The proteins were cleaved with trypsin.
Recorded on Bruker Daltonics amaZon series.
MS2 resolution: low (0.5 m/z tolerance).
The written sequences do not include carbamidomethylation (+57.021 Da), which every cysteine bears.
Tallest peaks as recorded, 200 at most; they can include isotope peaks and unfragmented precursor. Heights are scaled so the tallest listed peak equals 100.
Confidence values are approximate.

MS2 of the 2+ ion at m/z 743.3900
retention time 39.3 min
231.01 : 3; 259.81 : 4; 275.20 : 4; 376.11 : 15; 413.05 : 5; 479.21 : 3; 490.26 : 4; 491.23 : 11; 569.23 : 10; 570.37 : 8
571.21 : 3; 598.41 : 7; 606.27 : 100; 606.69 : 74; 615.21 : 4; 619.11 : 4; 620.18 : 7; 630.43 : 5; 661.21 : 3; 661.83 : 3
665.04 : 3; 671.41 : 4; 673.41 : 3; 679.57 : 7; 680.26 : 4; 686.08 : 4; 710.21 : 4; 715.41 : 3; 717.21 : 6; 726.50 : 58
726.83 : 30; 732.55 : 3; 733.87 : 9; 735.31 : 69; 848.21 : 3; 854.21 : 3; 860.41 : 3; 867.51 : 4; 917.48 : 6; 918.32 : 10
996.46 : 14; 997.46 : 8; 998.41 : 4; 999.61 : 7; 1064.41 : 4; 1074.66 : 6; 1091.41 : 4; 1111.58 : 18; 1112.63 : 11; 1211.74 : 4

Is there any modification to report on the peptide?
Negative.

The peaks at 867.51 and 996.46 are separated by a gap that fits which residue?
Difference 128.95, in line with glutamate (E) (residue mass 129.04).

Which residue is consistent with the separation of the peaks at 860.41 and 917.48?
The spacing of 57.07 matches glycine (G), whose residue mass is 57.02.

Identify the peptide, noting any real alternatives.
FQHGVGQLENTQK (confidence 0.99)

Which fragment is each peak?
275.20 -> y2 | 376.11 -> y3 | 490.26 -> y4 | 619.11 -> y5 | 860.41 -> y7 | 917.48 -> y8 | 413.05 -> b3 | 569.23 -> b5 | 867.51 -> b8 | 996.46 -> b9 | 606.69 -> b11(2+) | 715.41 -> y6-NH3 | 999.61 -> y9-NH3 | 735.31 -> p-NH3(2+) | 997.46 -> b9 isotope

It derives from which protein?
Large ribosomal subunit protein uL29 (rpmC, S7T7Y1), residues 30 to 42.